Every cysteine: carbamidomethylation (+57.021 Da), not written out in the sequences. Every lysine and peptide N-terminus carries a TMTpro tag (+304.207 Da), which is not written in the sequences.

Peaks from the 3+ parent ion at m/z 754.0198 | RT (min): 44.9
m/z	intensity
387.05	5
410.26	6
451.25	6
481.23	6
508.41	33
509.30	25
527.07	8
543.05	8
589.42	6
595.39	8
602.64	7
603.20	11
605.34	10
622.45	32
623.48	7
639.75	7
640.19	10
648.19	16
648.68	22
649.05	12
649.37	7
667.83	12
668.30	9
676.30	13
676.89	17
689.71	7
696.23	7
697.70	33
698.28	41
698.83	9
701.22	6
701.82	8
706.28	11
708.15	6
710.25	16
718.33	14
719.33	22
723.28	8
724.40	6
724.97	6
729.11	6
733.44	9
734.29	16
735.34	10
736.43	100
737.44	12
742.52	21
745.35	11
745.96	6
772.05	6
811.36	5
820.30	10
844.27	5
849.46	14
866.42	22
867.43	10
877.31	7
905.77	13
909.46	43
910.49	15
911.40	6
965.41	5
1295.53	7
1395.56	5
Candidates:
1) CTDNNPCEVDENGK (confident)
PTMs: only the fixed ones; Molecular formula: C78[13C]14H148N22[15N]4O35S2; Monoisotopic mass: 2259.0393 Da; Mass error: -0.8 ppm; Intensity explained: 36%; Precursor neutral mass: 2259.038 Da; Stretches of unproven order: C1-N5, P6-E8, D10-E11
Fragment matches: 451.25 [y1], 508.41 [y2], 605.34 [y3-NH3], 622.45 [y3], 623.48 [y3 isotope], 648.68 [b8^2], 676.30 [y9^2], 698.28 [b9^2], 733.44 [y10^2 or y4-H2O], 820.30 [b11^2], 849.46 [y5-NH3], 866.42 [y5], 867.43 [y5 isotope], 905.77 [b13^2], 909.46 [b5], 910.49 [b5 isotope], 965.41 [y6], 1295.53 [b8]

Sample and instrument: Taxonomy: Streptomyces formicae. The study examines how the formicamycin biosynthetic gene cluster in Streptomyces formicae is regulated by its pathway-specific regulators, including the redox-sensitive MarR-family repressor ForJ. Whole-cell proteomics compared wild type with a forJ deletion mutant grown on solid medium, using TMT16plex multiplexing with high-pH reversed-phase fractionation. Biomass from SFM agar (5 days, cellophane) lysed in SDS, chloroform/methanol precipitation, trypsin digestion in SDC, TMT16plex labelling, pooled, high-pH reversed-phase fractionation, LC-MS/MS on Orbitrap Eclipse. Conditions of this sample: material: whole-cell biomass; medium: SFM agar; time: 5 days growth. The proteins were cleaved with trypsin. These are CID spectra acquired on Orbitrap Eclipse. Fragments were measured at unit resolution, so match them within 0.5 m/z.